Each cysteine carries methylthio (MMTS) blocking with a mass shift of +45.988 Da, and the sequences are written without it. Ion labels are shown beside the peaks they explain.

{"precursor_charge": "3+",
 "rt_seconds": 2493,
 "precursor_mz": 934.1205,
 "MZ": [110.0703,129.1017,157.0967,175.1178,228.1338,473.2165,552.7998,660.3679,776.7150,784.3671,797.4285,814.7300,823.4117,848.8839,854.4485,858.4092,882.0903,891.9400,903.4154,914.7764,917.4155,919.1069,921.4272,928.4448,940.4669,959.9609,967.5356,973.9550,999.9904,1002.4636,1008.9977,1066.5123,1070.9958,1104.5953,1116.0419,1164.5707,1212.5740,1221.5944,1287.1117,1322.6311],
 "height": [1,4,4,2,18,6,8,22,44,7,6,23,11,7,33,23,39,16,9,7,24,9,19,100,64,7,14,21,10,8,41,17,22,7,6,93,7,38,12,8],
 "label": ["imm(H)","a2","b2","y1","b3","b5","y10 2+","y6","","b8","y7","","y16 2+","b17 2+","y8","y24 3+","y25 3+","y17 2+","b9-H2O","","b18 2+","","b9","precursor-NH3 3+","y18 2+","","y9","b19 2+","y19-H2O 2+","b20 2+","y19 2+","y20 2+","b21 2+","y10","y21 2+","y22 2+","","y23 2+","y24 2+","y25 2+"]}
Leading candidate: GVAMNPVDHPHGGGNQQHIGHPSTLSR
Probability correct: 0.99
PTMs: none
Intensity explained: 88%
Backbone bonds with an ion: 16 of 26
Order not shown by the fragments: G1-V2, G12-Q17, P22-S26

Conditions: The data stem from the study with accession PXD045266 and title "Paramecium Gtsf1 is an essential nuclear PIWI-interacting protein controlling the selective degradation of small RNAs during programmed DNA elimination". Source organism: Paramecium triaurelia. Experimental condition: strain: 51; material: whole cells; time: about 1.5 h before onset of autogamy; extract: anti-FLAG immunoprecipitation. The protease here was trypsin. The experiment used LTQ Orbitrap Elite as its mass spectrometer.